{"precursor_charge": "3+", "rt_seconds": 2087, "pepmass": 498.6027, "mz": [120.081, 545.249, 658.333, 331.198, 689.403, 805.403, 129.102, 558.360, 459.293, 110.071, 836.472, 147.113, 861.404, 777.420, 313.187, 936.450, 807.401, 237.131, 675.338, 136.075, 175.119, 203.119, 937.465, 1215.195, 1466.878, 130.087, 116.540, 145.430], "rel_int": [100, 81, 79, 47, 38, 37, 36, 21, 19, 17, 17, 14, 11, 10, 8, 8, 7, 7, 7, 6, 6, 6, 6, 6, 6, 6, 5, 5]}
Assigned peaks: immonium F at 120.081, y1-H2O at 129.102, y1-NH3 at 130.087, y1 at 147.113, y3-H2O at 313.187, y3 at 331.198, y4 at 459.293, b4 at 545.249, y5 at 558.360, b5 at 658.333, y6 at 689.403, b6 at 805.403, y7 at 836.472, b7 at 936.450
Possible peptides:
#1 RLC(+57.02)DLFMVKPSK - 99%
Mods: carbamidomethylation on C3
Elemental formula: C66H112N18O17S2
Calculated monoisotopic mass: 1492.7894 Da
Share of listed intensity explained: 83%
Backbone bonds with an ion: 7 of 11
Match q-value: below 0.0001
Protein match: Protein polybromo-1 (PBRM1, Q86U86)
Measured neutral mass: 1492.786 Da
Residues whose order the peaks leave open: R1-D4, P10-S11

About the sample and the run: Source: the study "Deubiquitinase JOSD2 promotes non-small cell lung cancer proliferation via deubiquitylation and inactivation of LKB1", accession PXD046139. Sampled organism(s): Homo sapiens. Conditions of this sample: material: cell lysate affinity pull-down. Digestion protease: trypsin. These are HCD spectra acquired on Q Exactive Plus.